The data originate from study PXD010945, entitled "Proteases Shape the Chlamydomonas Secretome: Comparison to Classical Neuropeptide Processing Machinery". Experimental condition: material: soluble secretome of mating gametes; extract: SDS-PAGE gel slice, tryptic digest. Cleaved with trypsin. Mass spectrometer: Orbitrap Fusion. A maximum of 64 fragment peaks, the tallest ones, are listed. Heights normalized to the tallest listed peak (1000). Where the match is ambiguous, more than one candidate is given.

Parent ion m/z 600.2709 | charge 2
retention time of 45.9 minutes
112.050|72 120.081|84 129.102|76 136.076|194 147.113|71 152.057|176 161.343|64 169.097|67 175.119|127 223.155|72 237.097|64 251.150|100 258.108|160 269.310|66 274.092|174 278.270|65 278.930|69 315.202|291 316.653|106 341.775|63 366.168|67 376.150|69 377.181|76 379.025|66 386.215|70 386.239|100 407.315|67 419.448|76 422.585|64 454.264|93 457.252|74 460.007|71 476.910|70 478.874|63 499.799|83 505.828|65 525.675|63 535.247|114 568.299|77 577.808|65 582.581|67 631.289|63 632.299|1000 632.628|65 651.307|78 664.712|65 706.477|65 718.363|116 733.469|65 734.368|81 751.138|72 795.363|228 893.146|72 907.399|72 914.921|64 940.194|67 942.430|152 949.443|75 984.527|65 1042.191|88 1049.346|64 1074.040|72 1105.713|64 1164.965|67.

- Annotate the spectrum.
  120.081 [imm(F)], 136.076 [imm(Y)], 175.119 [y1], 258.108 [b3], 316.653 [y6 2+], 377.181 [y3], 535.247 [y5], 632.299 [y6], 795.363 [y7], 942.430 [y8]

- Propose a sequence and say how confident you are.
  AGEFYPGTSDR
Certainty: 99%

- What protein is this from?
  K Homology domain-containing protein (CHLRE_16g672750v5, A8J3F8), residues 81 to 91.

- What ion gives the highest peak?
  You are looking at y6 at m/z 632.299, which corresponds to the last 6 residues (PGTSDR), charge 1+.

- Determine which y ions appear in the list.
  y1, y3, y5, y6, y7 and y8.

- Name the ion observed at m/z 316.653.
  The signal at m/z 316.653 corresponds to y6 2+, namely the last 6 residues (PGTSDR), charge 2+.